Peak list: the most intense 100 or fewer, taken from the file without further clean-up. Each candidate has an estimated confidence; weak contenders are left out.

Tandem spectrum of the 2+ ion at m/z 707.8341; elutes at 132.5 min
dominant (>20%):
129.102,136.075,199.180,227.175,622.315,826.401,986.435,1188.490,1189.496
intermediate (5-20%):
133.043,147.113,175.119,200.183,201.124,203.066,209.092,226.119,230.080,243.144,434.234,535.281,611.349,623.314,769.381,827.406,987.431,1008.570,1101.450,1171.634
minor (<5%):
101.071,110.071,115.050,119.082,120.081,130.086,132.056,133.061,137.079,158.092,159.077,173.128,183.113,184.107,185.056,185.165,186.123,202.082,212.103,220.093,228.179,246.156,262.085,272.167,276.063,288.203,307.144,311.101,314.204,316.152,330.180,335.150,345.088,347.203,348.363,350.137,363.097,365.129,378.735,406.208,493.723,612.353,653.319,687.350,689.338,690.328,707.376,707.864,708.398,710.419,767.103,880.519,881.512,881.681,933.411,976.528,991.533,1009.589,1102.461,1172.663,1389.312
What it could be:
  LLSDC(+57.02)GFSTSTAR: confident
Calculated monoisotopic mass: 1413.6558 Da
Precursor mass error: -1.5 ppm
Cleavages seen: 11 of 12
Precursor neutral mass: 1413.654 Da
Peak assignments: 175.119 y1; 246.156 y2; 347.203 y3; 434.234 y4; 535.281 y5; 622.315 y6; 769.381 y7; 826.401 y8; 986.435 y9; 493.723 y9^2+; 1101.450 y10; 1188.490 y11; 227.175 b2; 314.204 b3; 158.092 y1-NH3; 330.180 y3-NH3; 199.180 a2; 173.128 internal LS-CO; 183.113 internal LS-H2O; 185.056 internal SD-H2O; 201.124 internal LS; 203.066 internal SD; 276.063 internal DC(+57.02); 316.152 internal LSD; 345.088 internal SDC(+57.02)-H2O; 363.097 internal SDC(+57.02); 365.129 internal C(+57.02)GF; 120.081 immonium F; 133.043 immonium C(cam); 200.183 a2 isotope; 228.179 b2 isotope; 623.314 y6 isotope; 827.406 y8 isotope; 987.431 y9 isotope; 1102.461 y10 isotope; 1189.496 y11 isotope
Probable co-eluting peptide: NKYQGIVPPELR/2 at m/z 707.40, with 243.144 b2; 288.203 y2; 406.208 b3; 611.349 y5; 710.419 y6; 880.519 y8

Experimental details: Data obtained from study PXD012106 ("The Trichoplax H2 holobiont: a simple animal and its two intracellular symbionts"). Sample origin: Trichoplax sp. H2. Sample details: material: whole animals. Digestion: trypsin. Acquired on Q Exactive with HCD.